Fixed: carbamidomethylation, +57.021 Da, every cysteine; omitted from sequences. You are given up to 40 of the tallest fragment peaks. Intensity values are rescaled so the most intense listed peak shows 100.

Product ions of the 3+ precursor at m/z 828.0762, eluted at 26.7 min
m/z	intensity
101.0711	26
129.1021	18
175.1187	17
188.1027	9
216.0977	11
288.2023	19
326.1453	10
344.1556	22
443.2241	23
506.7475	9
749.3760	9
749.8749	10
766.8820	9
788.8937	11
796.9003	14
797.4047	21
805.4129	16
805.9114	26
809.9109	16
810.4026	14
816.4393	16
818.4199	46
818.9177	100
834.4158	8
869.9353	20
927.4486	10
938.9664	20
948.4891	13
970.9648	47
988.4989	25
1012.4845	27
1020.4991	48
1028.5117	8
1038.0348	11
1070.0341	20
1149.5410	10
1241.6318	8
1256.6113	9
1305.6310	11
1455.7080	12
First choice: NTQVVSDAAYKGVHPHIVEM[Oxidation]DR
Conf.: secure
Modifications: oxidation on M20
Calculated mass: 2481.2071 Da
Organism: Homo sapiens
Fragment ions: immonium Q at 101.0711; y1+ at 175.1187; a2+ at 188.1027; b2+ at 216.0977; b3-H2O+ at 326.1453; b3+ at 344.1556; b4+ at 443.2241; y8++ at 506.7475; y14++ at 834.4158; y15++ at 869.9353; y16++ at 927.4486; y17-CH4SO++ at 938.9664; y8-CH4SO+ at 948.4891; y17++ at 970.9648; y18-CH4SO++ at 988.4989; y8+ at 1012.4845; y18++ at 1020.4991; y19-CH4SO++ at 1038.0348; y19++ at 1070.0341; y9+ at 1149.5410; y11-CH4SO+ at 1241.6318; y11+ at 1305.6310

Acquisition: The biological material was derived from Homo sapiens. Conditions of this sample: material: right atrium biopsy; clinical group: mitral valve regurgitation; fraction: 9. Enzyme used for proteolysis: trypsin. Run on Q Exactive, fragmented with HCD.